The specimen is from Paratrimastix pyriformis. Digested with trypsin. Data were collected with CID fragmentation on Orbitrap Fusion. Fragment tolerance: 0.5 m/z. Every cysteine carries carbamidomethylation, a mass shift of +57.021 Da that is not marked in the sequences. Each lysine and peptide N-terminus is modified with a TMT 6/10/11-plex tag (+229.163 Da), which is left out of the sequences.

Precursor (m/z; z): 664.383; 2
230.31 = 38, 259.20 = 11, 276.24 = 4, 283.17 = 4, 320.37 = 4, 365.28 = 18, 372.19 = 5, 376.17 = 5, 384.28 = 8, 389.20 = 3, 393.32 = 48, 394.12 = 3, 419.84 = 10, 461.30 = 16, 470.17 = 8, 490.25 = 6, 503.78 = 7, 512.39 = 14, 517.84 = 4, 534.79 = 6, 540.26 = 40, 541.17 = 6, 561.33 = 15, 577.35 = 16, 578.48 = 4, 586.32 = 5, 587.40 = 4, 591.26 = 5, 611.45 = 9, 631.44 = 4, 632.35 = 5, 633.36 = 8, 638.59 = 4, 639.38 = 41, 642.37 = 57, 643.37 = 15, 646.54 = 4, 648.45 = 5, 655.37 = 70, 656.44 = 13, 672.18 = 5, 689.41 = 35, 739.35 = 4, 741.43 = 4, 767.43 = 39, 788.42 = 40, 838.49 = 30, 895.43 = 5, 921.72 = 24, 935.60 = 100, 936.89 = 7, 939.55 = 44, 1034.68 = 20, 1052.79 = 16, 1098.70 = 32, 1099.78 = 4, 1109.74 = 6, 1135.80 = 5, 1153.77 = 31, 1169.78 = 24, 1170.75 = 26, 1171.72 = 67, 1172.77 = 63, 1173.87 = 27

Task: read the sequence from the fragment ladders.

A precursor at m/z 664.383 with charge 2+ means a neutral mass of 1326.751 Da.

y ions, from the C-terminus, starting at water plus a proton (19.018):
y2 276.24: +257.22 = a gap that may be A + W, or C(+57.02) + P, or E + Q, or R + T (this step gives no order)
y3 389.20: +112.96 = L/I
y4 490.25: +101.05 = T
y5 561.33: +71.08 = A
y6 689.41: +128.08 = Q
y7 788.42: +99.01 = V
y8 935.60: +147.18 = F
From the final y ion to the full peptide (MH+): 392.16 = Y with the terminal +229.16

b-ion ladder, read starting at the N-terminus, from a single proton (1.007):
b1 393.32: +392.31 = Y with the terminal +229.16
b2 540.26: +146.94 = F
b3 639.38: +99.12 = V
b4 767.43: +128.05 = Q
b5 838.49: +71.06 = A
b6 939.55: +101.06 = T
b7 1052.79: +113.24 = L/I
b8 1153.77: +100.98 = T
Last b -> MH+ - H2O (whole peptide): 155.98 = R

The peptide matched here is YFVQATITR; its mass is calculated as 1326.750 Da. The ladders do not distinguish L from I.

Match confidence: 0.99
Ions assigned:
- 259.20: y2-NH3
- 276.24: y2
- 365.28: a1
- 372.19: y3-NH3
- 389.20: y3
- 393.32: b1
- 490.25: y4
- 512.39: a2
- 540.26: b2
- 541.17: b2 isotope
- 561.33: y5
- 611.45: a3
- 639.38: b3
- 655.37: precursor-H2O 2+
- 689.41: y6
- 767.43: b4
- 788.42: y7
- 838.49: b5
- 935.60: y8
- 939.55: b6
- 1034.68: b7-H2O
- 1052.79: b7
- 1135.80: b8-H2O
- 1153.77: b8